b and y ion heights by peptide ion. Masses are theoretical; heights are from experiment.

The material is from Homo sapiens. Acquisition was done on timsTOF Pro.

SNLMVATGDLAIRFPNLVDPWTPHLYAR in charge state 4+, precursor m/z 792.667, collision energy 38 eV
315.166	71	b3
446.207	47	b4
522.303	38	y4
570.801	100	y9^2+
616.312	32	b6
628.315	17	y10^2+
659.362	42	y5
717.360	48	b7
756.415	43	y6
791.412	30	y13^2+
857.463	46	y7
1043.542	35	y8
1073.530	25	b11
1140.126	23	y19^2+
1140.595	29	y9
1197.640	47	y20^2+
1255.622	26	y10
1276.674	46	y22^2+

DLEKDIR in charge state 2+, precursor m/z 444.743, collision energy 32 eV
288.203	100	y2
403.230	79	y3
486.256	48	b4
531.325	40	y4
601.283	65	b5
660.367	68	y5
773.452	55	y6

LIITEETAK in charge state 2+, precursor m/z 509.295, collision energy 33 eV
319.198	36	y3
448.240	53	y4
577.283	26	y5
678.330	100	y6
791.415	58	y7
904.499	48	y8

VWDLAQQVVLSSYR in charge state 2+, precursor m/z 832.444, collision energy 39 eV
286.155	78	b2
401.182	72	b3
425.214	55	y3
512.246	85	y4
514.266	62	b4
585.303	75	b5
625.330	100	y5
713.362	8	b6
724.399	82	y6
823.467	35	y7
841.420	31	b7
940.489	25	b8
951.526	48	y8
1079.584	66	y9
1150.621	50	y10
1152.641	69	b10
1263.706	22	y11

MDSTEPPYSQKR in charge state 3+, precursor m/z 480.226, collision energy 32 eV
389.714	68	y6^2+
438.240	40	y7^2+
518.305	21	y4
681.368	100	y5
778.421	25	y6
875.473	28	y7

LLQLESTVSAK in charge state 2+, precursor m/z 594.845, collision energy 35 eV
305.182	39	y3
355.234	18	b3
505.298	87	y5
592.330	58	y6
721.373	37	y7
834.457	100	y8
962.515	77	y9
1075.599	33	y10

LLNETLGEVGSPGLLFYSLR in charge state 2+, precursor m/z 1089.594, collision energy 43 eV
375.235	99	y3
470.261	92	b4
538.298	56	y4
571.309	53	b5
684.393	77	b6
685.367	68	y5
741.414	69	b7
798.451	49	y6
870.457	78	b8
911.535	67	y7
968.556	48	y8
969.525	100	b9
1026.547	27	b10
1065.609	92	y9
1113.579	70	b11
1152.641	45	y10
1209.663	62	y11
1210.631	52	b12
1308.731	28	y12
1437.774	43	y13
1494.795	43	y14

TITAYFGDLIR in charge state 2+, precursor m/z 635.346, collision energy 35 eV
215.139	81	b2
316.187	65	b3
387.224	40	b4
401.287	50	y3
550.287	25	b5
573.336	36	y5
720.404	67	y6
883.467	49	y7
954.504	42	y8
1055.552	100	y9

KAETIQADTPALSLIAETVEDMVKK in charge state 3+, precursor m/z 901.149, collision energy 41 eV
275.208	53	y2
329.182	9	b3
479.746	96	b9^2+
543.314	55	b5
620.333	100	b12^2+
620.344	76	y5
631.837	79	y11^2+
720.391	23	b14^2+
848.455	49	y7
872.482	69	y16^2+
876.973	60	b17^2+
949.502	42	y8
958.484	57	b9
1078.545	38	y9
1126.574	18	b11
1149.582	52	y10
1239.658	16	b12